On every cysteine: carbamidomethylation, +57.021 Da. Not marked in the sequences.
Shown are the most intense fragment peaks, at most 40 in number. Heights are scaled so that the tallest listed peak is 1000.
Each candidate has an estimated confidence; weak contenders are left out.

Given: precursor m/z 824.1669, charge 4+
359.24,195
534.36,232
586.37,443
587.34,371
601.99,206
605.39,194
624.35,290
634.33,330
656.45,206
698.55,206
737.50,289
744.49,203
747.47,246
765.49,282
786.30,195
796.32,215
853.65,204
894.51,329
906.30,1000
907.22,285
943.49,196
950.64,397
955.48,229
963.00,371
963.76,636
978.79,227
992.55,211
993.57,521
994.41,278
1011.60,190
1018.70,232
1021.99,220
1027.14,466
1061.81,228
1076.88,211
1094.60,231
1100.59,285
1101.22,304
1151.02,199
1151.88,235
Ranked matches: {"ACFSWIEVTFQNPQLQVHASPEHVVITR": "probable, 90%"}
Molecular formula: C149H225N41O42S | Share of listed intensity explained: 44% | Cleavages seen: 9 of 27 | Measured neutral mass: 3292.638 Da
Fragment annotation:
ion	m/z
y7	853.65
y8	950.64
y16^2	906.30
y17^2	963.00
y18^2	1027.14
y19^2	1100.59
b6	765.49
b7	894.51
b8	993.57
b9	1094.60
b5-H2O	634.33
b6-H2O	747.47
a5	624.35
b8 13C	994.41

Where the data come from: Sample source (organism): Ovis aries. The study examines how chronic oral bisphenol S exposure (0 or 50 µg/kg/day) affects the granulosa cell proteome of ewes on restricted or well-fed diets, in a 2x2 design with 4 pooled biological replicates per group. The sample: strain: Ile-de-France; material: granulosa cells from preovulatory follicles; fraction: gel band 3. Protease used: trypsin. The instrument was LTQ Orbitrap Velos. MS2 resolution: low (0.5 m/z tolerance).